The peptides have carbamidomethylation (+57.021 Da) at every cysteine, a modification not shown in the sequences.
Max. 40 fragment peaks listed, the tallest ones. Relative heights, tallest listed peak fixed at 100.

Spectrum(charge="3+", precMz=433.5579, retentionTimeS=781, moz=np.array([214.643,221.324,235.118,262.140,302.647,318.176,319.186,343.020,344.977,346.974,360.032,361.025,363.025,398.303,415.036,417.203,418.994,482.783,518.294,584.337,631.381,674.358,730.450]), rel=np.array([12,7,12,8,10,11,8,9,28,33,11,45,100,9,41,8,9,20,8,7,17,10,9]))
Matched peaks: 318.176 y_3, 518.294 y_4, 631.381 y_5, 730.450 y_6, 482.783 y_8++
Candidates:
1) SSCPHVLK[Lactyl]GNK [0.90]
Mods: lactylation on K8 | Elemental formula: C54H91N17O18S | Theoretical neutral mass: 1297.6449 Da | Explained intensity: 15% | Bond coverage: 5 of 10 | Protein: Zinc finger protein 106 (ZNF106, Q9H2Y7) | Residues whose order the peaks leave open: S1-C3, P4-H5, G9-K11

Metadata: The analysed material came from Homo sapiens. Recorded for this sample: strain: HepG2; material: cells; health: hepatoblastoma; genotype: SIRT1 knockout; extract: lysine lactylation peptide enrichment (pan anti-Kla). Proteins were proteolysed with trypsin. Setup: Q Exactive HF, HCD.